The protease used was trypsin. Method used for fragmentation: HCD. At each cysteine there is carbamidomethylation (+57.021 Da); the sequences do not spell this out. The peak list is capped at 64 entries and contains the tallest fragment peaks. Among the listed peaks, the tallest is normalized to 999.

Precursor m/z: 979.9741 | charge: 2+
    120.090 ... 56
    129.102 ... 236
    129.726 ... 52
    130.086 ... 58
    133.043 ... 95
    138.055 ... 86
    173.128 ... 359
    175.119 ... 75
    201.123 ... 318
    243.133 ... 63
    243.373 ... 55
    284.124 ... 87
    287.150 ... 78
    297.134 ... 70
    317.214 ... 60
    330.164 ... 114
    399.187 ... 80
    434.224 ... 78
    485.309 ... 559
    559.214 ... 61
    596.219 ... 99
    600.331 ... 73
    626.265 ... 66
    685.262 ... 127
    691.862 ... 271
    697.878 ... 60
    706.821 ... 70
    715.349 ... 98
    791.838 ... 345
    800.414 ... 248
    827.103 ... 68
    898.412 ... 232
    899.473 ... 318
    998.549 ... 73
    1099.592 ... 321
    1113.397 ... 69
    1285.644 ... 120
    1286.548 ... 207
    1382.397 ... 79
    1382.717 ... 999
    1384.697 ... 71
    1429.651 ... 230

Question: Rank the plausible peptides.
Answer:
  SLESCPGETVVAEDPAGLK, 99%

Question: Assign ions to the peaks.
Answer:
m/z 129.102: y(1)-18
m/z 130.086: y(1)-17
m/z 133.043: C(cam) immonium
m/z 173.128: a(2)
m/z 201.123: b(2)
m/z 243.133: internal-LE
m/z 284.124: internal-PGE
m/z 317.214: y(3)
m/z 330.164: b(3)
m/z 399.187: b(4)-18
m/z 485.309: y(5)
m/z 559.214: b(5)-18
m/z 600.331: y(6)
m/z 691.862: y(14)(2+)
m/z 800.414: y(8)
m/z 899.473: y(9)
m/z 998.549: y(10)
m/z 1099.592: y(11)
m/z 1285.644: y(13)
m/z 1382.717: y(14)

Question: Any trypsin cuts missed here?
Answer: The peptide contains none.

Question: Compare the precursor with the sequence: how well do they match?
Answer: A theoretical m/z of 979.9724 puts the error at +1.7 ppm.